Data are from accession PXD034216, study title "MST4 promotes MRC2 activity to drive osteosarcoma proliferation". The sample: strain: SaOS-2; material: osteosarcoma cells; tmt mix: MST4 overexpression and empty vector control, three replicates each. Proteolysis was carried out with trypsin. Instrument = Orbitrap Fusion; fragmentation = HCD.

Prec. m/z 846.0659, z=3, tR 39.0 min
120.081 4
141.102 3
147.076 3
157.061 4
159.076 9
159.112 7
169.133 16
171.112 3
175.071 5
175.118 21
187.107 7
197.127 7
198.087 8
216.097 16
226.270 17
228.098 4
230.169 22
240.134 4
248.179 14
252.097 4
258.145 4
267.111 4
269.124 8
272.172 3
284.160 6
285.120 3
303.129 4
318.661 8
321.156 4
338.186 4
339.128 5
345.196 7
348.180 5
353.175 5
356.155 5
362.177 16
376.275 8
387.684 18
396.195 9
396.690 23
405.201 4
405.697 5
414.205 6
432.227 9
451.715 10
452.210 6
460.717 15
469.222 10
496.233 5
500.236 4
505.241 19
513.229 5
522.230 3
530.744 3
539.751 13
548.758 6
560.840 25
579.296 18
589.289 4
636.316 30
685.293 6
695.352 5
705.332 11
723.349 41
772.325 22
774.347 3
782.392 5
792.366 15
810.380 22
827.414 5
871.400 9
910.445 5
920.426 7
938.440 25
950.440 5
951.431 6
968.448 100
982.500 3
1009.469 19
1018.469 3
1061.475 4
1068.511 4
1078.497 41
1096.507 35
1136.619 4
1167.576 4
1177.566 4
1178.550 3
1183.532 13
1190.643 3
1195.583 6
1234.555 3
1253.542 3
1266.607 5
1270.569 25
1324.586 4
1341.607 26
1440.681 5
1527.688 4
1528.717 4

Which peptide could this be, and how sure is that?
  (tmt)-DSFGSSQASVASSQPVSSEMYR	0.99

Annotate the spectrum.
y_1 +R at 175.118; y_2 +Y at 338.186; y_3 +M at 469.222; y_5 +SE at 685.293; y_6 +S at 772.325; y_7 +V at 871.400; y_8 +P at 968.448; y_9 2+ +Q at 548.758; y_10 +S at 1183.532; y_11 +S at 1270.569; y_12 +A at 1341.607; b_1 +(tmt)-D at 345.196; b_2 +S at 432.227; b_3 +F at 579.296; b_4 +G at 636.316; b_5 +S at 723.349; b_6 +S at 810.380; b_7 +Q at 938.440; b_8 +A at 1009.469; b_9 +S at 1096.507; b_10 +V at 1195.583; b_11 +A at 1266.607; b_13 +SS at 1440.681; y_2-NH3 at 321.156; y_8-H2O at 950.440; y_8-NH3 at 951.431; y_9-H2O 2+ at 539.751; y_11-NH3 at 1253.542; y_12-NH3 at 1324.586; b_5-H2O at 705.332; b_6-H2O at 792.366; b_7-H2O at 920.426; b_9-H2O at 1078.497; b_10-H2O at 1177.566; b_10-NH3 at 1178.550; a_5 at 695.352; a_7 at 910.445; a_9 at 1068.511; a_10 at 1167.576; internal SS-CO at 147.076; internal SS-H2O at 157.061; internal AS at 159.076; internal SV-CO at 159.112; internal PV-CO at 169.133; internal VA at 171.112; internal SS at 175.071; internal SV at 187.107; internal PV at 197.127; internal SQ-H2O at 198.087; internal SQ at 216.097; internal ASV-H2O at 240.134; internal ASV at 258.145; internal PVS at 284.160; internal SSQ-H2O at 285.120; internal SSQ at 303.129; internal PVSSE at 500.236; immonium F at 120.081; tag ion at 230.169

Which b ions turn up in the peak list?
b1, b2, b3, b4, b5, b6, b7, b8, b9, b10, b11 and b13.

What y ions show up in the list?
y1, y2, y3, y5, y6, y7, y8, y9, y10, y11 and y12.

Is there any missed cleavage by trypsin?
No missed sites.

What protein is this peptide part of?
Disabled homolog 2 (DAB2, P98082), residues 741 to 762.